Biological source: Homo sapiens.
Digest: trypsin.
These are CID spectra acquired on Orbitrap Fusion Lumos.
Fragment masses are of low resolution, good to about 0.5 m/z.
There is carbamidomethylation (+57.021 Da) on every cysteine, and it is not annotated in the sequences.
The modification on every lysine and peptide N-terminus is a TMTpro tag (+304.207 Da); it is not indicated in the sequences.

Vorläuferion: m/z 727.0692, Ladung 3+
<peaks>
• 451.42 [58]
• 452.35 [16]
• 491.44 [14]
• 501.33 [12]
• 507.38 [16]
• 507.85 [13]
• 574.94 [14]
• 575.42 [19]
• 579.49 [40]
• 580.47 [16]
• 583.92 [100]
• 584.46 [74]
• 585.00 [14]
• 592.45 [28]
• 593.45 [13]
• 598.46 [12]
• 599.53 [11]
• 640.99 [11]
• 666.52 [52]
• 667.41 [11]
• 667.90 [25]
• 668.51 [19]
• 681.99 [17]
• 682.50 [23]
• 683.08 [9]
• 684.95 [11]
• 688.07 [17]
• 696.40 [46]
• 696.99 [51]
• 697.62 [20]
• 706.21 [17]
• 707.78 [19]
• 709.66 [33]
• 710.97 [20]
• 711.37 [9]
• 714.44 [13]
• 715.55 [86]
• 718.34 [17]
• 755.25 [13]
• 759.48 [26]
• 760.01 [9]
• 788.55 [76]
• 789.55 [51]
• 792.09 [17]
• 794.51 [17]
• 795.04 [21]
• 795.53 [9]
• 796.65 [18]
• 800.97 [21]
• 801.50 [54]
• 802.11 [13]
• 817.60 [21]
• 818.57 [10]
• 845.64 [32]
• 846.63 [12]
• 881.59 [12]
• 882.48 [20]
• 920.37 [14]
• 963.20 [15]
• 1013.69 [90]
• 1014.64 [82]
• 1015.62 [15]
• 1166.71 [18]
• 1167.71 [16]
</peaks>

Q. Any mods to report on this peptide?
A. The answer is no.

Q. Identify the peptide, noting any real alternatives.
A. {"WTPVGPAPSTSQSQK": "99%"}

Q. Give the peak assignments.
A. 451.42 is y1, 579.49 is y2, 666.52 is y3, 794.51 is y4, 881.59 is y5, 1166.71 is y8, 583.92 is y8++, 667.90 is y10++, 696.40 is y11++, 491.44 is b1, 592.45 is b2, 788.55 is b4, 1013.69 is b7, 507.38 is b7++, 800.97 is b13++, 640.99 is b10-H2O++, 817.60 is a5, 452.35 is y1 M+1, 580.47 is y2 M+1, 593.45 is b2 M+1, 667.41 is y3 M+1, 1167.71 is y8 M+1

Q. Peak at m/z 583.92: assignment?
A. The identity of the m/z 583.92 peak is y8++: the last 8 residues (PSTSQSQK), charge 2+.

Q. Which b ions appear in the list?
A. b1, b2, b4, b7 and b13.